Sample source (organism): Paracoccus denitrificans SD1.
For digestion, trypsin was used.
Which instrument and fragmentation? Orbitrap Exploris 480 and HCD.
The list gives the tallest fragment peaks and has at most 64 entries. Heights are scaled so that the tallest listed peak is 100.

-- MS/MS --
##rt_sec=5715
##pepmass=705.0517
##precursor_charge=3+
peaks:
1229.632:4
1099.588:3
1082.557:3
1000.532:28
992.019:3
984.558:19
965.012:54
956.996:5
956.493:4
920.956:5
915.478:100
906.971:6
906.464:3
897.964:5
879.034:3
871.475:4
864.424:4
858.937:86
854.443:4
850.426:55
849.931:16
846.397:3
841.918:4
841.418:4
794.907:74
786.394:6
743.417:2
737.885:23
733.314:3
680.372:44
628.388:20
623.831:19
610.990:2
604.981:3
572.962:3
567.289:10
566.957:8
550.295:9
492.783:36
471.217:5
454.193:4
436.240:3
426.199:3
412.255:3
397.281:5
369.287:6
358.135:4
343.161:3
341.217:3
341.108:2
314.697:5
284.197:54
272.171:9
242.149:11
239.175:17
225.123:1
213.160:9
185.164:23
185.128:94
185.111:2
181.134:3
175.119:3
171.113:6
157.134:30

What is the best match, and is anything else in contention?
IAVIQNDLFDLGADLSRPR, probability 99%

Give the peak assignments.
- y1, 175.119
- y2, 272.171
- y5, 628.388
- y5++, 314.697
- y6, 743.417
- y8, 871.475
- y8++, 436.240
- y9, 984.558
- y9++, 492.783
- y10, 1099.588
- y10++, 550.295
- y11++, 623.831
- y12++, 680.372
- y13++, 737.885
- y14++, 794.907
- y15++, 858.937
- y16++, 915.478
- y17++, 965.012
- y18++, 1000.532
- b2, 185.128
- b3, 284.197
- b4, 397.281
- y8-NH3, 854.443
- y10-NH3, 1082.557
- y11-NH3, 1229.632
- y14-NH3++, 786.394
- y15-H2O++, 849.931
- y15-NH3++, 850.426
- y16-H2O++, 906.464
- y16-NH3++, 906.971
- y17-NH3++, 956.493
- y18-NH3++, 992.019
- a2, 157.134
- a4, 369.287
- internal AV, 171.113
- internal VI-CO, 185.164
- internal VI, 213.160
- internal IQ, 242.149
- internal VIQ, 341.217
- internal NDL, 343.161
- internal QND, 358.135
- internal AVIQ, 412.255
- internal IQND, 471.217
- y17-NH3++ iso1, 956.996